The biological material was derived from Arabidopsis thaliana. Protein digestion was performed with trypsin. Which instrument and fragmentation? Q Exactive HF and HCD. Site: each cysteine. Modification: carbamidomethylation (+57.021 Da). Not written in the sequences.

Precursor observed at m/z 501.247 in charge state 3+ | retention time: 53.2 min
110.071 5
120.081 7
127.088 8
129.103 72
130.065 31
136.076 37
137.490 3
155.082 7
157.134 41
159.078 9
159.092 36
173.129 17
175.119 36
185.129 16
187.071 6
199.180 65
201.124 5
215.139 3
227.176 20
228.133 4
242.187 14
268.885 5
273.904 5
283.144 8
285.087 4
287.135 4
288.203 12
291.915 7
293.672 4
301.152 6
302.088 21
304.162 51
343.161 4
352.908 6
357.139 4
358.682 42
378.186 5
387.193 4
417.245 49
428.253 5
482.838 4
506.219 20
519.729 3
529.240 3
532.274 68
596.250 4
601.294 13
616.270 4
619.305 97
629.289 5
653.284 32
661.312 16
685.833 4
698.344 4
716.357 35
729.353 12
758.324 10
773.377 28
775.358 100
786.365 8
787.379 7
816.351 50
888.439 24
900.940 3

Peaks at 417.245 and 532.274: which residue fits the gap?
gap=115.029; residue=aspartate (D); residue mass=115.027

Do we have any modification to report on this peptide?
No modification to report.

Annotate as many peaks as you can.
y1 175.119, y2 304.162, y3 417.245, y4 532.274, y5 619.305, y6 716.357, y6(2+) 358.682, y7 773.377, y7(2+) 387.193, b2 242.187, b4 428.253, b6 729.353, y2-NH3 287.135, y5-H2O 601.294, y5-H2O(2+) 301.152, y6-H2O 698.344, y7-H2O(2+) 378.186, int GP-CO 127.088, int GP 155.082, int GE-CO 159.078, int GE 187.071, int DGPS 357.139, imm(W) 159.092

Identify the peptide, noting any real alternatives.
LKGEWDGPSDIER, probability 0.99

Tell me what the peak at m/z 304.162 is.
The signal at m/z 304.162 is annotated y2: the last 2 residues (ER), charge 1+.

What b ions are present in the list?
b2, b4 and b6.